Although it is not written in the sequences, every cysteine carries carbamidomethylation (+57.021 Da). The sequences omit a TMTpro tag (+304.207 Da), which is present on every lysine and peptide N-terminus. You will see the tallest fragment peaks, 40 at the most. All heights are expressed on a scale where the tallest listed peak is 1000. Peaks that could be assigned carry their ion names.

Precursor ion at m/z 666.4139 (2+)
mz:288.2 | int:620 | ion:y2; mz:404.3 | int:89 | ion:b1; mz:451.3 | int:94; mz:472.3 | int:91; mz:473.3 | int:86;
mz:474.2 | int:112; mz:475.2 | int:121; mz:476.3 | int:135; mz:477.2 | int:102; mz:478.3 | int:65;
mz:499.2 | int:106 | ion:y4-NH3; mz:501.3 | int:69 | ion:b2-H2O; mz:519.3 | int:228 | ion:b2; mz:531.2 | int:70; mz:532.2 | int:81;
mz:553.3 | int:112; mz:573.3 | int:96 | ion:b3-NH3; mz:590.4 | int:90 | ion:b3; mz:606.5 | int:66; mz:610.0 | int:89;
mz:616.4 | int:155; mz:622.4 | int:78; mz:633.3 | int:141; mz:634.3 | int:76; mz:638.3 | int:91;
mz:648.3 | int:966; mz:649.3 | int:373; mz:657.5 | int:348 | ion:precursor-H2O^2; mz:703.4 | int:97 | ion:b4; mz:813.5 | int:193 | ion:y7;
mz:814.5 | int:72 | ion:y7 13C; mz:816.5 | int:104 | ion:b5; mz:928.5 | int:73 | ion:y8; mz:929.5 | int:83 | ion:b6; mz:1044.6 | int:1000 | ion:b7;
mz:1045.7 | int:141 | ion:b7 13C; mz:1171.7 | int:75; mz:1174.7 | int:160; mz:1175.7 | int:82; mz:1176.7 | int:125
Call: VDALLLDLR
How sure: very strong, 99%
Modified residues: only the fixed ones | Chemical formula: C54[13C]7H107N13[15N]2O17 | Precursor error: -0.9 ppm | Intensity explained: 49% | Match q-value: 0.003 | Protein match: Mediator of RNA polymerase II transcription subunit 6 (MED6, O75586) | Protein positions: 177-185 | Order not shown by the fragments: L8-R9

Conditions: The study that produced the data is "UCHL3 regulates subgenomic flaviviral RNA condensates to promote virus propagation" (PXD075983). Sample source (organism): Homo sapiens. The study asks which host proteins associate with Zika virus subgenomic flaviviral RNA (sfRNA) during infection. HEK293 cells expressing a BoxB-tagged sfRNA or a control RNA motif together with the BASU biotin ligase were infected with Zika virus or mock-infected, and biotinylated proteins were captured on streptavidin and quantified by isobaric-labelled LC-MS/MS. The sample: strain: HEK293; material: streptavidin pulldown of cell lysate; extract: biotinylated proteins (BASU proximity labelling, streptavidin enrichment); mixed conditions: ZIKV sfRNA-BoxB or control RNA motif, Zika virus or mock infection. Proteins were digested with trypsin. Precursors were fragmented using CID; instrument: Q Exactive HF. Fragment m/z values are accurate only to about 0.5.